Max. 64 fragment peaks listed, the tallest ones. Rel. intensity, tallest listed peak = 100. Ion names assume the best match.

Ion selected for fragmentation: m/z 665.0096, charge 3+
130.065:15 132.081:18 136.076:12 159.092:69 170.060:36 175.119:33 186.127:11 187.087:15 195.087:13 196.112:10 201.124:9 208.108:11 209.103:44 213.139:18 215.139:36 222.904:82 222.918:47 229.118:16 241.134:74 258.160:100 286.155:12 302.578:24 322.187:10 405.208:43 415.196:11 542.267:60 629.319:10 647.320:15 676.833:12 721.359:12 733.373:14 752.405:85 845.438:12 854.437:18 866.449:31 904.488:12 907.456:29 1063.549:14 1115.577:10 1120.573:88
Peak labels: 159.09 [imm. W] | 258.16 [a2] | 286.16 [b2] | 405.21 [y4] | 415.20 [b3] | 542.27 [y5] | 676.83 [y12^2] | 733.37 [y13^2] | 752.41 [y7] | 845.44 [y15-H2O^2] | 854.44 [y15^2] | 866.45 [y8]
Top hit: WVEILDENKNPIHGNSK [very strong, 99%]
Precursor mass error: +0.2 ppm
Intensity explained: 39%
Taxon: Cajanus cajan
Residues the ladder does not order: W1-V2, D6-K9, P11-I12, G14-K17

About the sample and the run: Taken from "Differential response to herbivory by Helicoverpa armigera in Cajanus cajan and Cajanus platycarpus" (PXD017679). Sample: Cajanus cajan. Sample details: material: leaf. enzyme=trypsin. Note that the instrument was Q Exactive HF.